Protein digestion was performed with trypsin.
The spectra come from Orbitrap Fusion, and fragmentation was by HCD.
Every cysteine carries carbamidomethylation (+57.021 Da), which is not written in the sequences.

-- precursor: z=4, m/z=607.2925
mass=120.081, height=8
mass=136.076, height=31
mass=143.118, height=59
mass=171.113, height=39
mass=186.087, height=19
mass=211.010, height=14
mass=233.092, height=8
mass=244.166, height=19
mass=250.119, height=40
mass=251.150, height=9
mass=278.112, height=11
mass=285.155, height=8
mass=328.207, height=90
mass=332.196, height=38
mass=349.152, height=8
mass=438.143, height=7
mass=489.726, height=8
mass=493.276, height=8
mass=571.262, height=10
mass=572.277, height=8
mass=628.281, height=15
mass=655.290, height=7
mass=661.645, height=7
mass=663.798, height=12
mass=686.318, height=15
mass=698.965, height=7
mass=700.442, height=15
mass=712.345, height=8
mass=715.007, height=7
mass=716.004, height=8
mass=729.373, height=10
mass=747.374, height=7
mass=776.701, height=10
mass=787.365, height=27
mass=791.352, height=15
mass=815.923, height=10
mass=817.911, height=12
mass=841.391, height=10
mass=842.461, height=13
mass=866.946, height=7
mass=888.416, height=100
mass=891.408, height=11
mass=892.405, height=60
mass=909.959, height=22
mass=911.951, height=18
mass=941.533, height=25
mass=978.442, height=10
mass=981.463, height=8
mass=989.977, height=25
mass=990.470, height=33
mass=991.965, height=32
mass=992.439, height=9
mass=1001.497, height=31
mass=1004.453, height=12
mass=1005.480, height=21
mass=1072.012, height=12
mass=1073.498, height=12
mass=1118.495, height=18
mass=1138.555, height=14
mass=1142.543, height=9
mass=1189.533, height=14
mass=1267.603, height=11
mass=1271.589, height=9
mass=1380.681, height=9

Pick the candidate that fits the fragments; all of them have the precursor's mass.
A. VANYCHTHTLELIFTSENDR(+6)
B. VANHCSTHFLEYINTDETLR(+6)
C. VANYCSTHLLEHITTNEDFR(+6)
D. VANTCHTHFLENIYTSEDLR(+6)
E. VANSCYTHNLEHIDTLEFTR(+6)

VANYCSTHLLEHITTNEDFR(+6), option C.

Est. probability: 99%
Peak labels: F immonium 120.081, Y immonium 136.076, a2 143.118, b2 171.113, AN internal 186.087, NY-CO internal 250.119, HL internal 251.150, NY internal 278.112, b3 285.155, y2 328.207, ANY internal 349.152, NYC internal 438.143, HLLE internal 493.276, y4 572.277, y5 686.318, y6 787.365, y13++ 815.923, y7 888.416, y15++ 909.959, y16-NH3++ 981.463, y16++ 989.977, y8 1001.497, y9 1138.555, b10-NH3 1142.543, y10 1267.603, b11-NH3 1271.589, y11 1380.681